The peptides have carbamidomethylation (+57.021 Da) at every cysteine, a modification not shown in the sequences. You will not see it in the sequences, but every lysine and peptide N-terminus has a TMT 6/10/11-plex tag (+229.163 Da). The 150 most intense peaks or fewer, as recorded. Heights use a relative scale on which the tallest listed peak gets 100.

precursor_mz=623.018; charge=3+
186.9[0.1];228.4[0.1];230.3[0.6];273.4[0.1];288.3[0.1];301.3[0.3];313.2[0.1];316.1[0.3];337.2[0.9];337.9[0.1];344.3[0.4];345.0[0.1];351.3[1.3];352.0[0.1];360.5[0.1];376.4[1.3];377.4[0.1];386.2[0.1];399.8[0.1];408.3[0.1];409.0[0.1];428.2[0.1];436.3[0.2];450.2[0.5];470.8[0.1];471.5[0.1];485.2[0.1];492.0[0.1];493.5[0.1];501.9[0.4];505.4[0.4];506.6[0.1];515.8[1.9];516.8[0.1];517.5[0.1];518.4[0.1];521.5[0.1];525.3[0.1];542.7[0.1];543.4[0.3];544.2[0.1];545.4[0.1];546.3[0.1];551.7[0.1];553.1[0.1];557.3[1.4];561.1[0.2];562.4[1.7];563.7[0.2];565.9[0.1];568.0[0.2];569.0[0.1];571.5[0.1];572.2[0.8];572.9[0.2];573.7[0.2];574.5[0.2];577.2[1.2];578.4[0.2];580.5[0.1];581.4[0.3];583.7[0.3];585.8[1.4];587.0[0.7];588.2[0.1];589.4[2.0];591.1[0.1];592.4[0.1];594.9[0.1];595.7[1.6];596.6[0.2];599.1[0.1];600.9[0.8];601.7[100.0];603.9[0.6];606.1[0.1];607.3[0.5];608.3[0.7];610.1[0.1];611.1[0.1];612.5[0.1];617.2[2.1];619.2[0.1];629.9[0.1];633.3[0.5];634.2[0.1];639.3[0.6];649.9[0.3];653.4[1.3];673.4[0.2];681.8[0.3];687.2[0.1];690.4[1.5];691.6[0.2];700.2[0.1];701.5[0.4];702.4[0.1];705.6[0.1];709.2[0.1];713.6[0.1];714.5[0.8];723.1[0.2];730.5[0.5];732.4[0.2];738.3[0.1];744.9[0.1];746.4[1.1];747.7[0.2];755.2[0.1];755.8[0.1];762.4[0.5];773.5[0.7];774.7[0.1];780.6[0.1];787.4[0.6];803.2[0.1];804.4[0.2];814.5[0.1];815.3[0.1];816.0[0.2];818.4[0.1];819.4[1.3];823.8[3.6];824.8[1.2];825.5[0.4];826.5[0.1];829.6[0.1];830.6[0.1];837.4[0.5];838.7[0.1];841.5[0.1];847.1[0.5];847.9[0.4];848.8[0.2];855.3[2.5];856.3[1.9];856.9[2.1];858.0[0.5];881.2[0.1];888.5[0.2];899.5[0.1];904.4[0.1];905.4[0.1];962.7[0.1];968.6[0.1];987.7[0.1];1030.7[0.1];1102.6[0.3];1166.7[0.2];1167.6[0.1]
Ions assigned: precursor-H2O 3+ (617.2)
Possible sequences:
  NKPTMM[Oxidation]GAGEK, probability 75%
  NKPTM[Oxidation]MGAGEK, probability 15%
Source protein: Actin 2 (PAPYR_5869, A0ABQ8UGT6); Residues: 127-137; Precursor neutral mass: 1866.032 Da

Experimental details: Sampled organism(s): Paratrimastix pyriformis. Experimental condition: material: cells; tmt channels: differential centrifugation subcellular fractions (LOPIT). Digestion protease: trypsin. Instrument used: Orbitrap Fusion. Fragmentation used: CID. Fragment m/z values are accurate only to about 0.5.